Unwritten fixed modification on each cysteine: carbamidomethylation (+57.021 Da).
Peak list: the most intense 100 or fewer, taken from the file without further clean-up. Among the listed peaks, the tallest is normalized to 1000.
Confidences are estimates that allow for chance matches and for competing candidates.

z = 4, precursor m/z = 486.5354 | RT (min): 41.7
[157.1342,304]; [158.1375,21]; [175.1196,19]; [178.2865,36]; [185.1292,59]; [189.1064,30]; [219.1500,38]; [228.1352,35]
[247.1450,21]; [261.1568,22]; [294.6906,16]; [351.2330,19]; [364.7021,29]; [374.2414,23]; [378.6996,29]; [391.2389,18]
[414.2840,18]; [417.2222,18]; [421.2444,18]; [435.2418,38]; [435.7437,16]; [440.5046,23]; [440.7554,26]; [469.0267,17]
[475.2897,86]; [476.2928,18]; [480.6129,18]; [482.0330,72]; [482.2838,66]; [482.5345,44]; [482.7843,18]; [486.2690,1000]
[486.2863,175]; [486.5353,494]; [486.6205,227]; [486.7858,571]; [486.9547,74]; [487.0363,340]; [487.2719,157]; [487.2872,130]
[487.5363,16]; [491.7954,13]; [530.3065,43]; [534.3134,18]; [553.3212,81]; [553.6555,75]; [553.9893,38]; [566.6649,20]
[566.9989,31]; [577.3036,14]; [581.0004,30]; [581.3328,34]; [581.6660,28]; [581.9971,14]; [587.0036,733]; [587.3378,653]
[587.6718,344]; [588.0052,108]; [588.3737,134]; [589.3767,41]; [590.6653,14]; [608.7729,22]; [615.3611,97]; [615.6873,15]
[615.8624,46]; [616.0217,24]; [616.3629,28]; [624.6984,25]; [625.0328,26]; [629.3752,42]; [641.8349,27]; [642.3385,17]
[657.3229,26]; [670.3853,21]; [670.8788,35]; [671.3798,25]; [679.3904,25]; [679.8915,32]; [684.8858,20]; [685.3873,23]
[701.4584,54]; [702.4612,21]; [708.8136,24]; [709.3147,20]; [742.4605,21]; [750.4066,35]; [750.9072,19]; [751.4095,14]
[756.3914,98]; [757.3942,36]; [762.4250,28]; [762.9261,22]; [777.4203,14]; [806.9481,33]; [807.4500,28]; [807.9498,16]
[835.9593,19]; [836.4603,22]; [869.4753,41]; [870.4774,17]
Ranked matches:
1) AITGSNKRPLKSLADMIK (prob. 90%)
Modifications: none; Elemental formula: C84H151N25O25S; Theoretical neutral mass: 1942.1034 Da; Bond coverage: 7 of 17; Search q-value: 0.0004; Protein: DNA-directed RNA polymerase subunit beta' (rpoC, P0A8T8); Residues: 315-332; Protein's organism: Escherichia coli; Residues whose order the peaks leave open: S5-K11, S12-L13, A14-D15, M16-K18
Fragment ions: y16^3+ 587.0036, y16^3+ isotope 587.3378, prec^4+ isotope 486.7858, prec^4+ 486.5353, y16^3+ 2nd isotope 587.6718, prec^4+ 2nd isotope 487.0363, a2 157.1342, prec^4+ 3rd isotope 487.2872, y16^3+ 3rd isotope 588.0052, y15^3+ 553.3212, y15^3+ isotope 553.6555, prec-H2O^4+ 482.0330, prec-H2O^4+ isotope 482.2838, b2 185.1292, prec-H2O^4+ 2nd isotope 482.5345, y15^3+ 2nd isotope 553.9893, y17^3+ isotope 625.0328, y16^4+ isotope 440.7554, y17^3+ 624.6984, y16^4+ 440.5046, a2 isotope 158.1375, prec-H2O^4+ 3rd isotope 482.7843, y3 391.2389, y14^3+ 534.3134, y7 777.4203, y5 577.3036

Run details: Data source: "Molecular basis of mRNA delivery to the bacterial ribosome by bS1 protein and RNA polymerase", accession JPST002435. organism=Escherichia coli. Enzyme: trypsin. Acquired on Orbitrap Fusion Lumos with HCD.